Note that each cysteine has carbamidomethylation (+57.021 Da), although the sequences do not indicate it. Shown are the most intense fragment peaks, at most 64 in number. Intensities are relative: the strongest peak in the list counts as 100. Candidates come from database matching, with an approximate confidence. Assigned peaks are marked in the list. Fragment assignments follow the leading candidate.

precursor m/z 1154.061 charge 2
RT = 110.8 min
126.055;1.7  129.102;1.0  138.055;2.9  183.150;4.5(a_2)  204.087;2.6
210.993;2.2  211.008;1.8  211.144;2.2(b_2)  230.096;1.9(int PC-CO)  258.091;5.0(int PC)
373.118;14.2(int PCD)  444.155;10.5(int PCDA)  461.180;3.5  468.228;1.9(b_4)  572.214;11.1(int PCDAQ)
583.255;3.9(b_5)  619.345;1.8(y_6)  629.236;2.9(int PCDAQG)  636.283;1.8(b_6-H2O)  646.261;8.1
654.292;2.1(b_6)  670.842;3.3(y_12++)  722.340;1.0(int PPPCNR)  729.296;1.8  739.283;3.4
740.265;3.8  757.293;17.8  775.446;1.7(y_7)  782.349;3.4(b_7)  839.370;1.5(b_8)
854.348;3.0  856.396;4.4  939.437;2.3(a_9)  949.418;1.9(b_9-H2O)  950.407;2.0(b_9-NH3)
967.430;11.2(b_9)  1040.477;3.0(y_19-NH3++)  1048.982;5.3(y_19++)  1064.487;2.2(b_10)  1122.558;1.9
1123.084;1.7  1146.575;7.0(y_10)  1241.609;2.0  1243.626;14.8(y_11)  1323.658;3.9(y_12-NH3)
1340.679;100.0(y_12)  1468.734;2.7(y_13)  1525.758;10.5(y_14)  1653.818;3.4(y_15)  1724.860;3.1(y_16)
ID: PLPCDAQGQPPPCNRPGFVTV - 0.99
Modifications: only the fixed ones; Elemental formula: C100H155N29O30S2; Theoretical neutral mass: 2306.0936 Da; Intensity explained: 80%; Bond coverage: 11 of 20; Precursor neutral mass: 2306.107 Da; Order not fixed by the main ion series: P1-L2, P3-C4, P12-N14, P16-V21

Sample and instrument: The sample analysed here came from Homo sapiens. Sample conditions: material: stimulated saliva; extract: LysC and trypsin digest; method: nano-LC C18 reversed phase, Q Exactive HF, top12 DDA HCD. The technique used to fragment the peptides was HCD.